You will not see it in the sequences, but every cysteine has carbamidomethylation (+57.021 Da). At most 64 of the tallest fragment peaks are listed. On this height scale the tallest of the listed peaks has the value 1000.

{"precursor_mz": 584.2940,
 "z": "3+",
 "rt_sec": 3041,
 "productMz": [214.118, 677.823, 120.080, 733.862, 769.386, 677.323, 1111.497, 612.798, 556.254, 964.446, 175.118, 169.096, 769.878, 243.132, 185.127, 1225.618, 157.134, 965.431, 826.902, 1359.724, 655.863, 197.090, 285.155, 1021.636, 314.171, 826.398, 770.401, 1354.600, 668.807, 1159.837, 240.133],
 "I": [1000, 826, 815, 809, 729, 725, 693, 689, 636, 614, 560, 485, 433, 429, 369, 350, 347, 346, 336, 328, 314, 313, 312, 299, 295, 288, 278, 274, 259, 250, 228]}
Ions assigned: b2 (214.118); y10^2 13C (677.823); imm F (120.080); y11^2 (733.862); y12^2 (769.386); y10^2 (677.323); y8 (1111.497); y9^2 (612.798); y8^2 (556.254); y7 (964.446); y1 (175.118); int(LE) (243.132); int(AL) (185.127); int(AL-CO) (157.134); y13^2 13C (826.902); b2-NH3 (197.090); b3 (285.155); int(ALE) (314.171); y13^2 (826.398); b7-NH3 (770.401); y10-NH3^2 (668.807)
Suggested sequence: VNALELFCNCLNKR
Estimated confidence: almost certain, 99%
Alternatives: n/a
PTMs: only the fixed ones
Molecular formula: C74H123N23O22S2
Calculated mass: 1749.8654 Da
Precursor mass error: -3.0 ppm
Intensity explained: 77%
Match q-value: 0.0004
From protein: E3 ubiquitin-protein ligase etc-1 (etc-1, O17736)
Position in protein: 418-431
Residues the ladder does not order: C8-K13

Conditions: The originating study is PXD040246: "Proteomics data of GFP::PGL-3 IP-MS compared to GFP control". The material is from Caenorhabditis elegans. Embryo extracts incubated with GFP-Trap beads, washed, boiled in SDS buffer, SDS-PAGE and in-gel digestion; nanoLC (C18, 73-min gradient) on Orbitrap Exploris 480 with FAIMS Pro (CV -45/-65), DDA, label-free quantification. The sample: material: embryos; treatment: heat stress (26 °C); extract: GFP-Trap immunoprecipitation. The digest was prepared with trypsin. Instrument: Orbitrap Exploris 480 (fragmentation by HCD).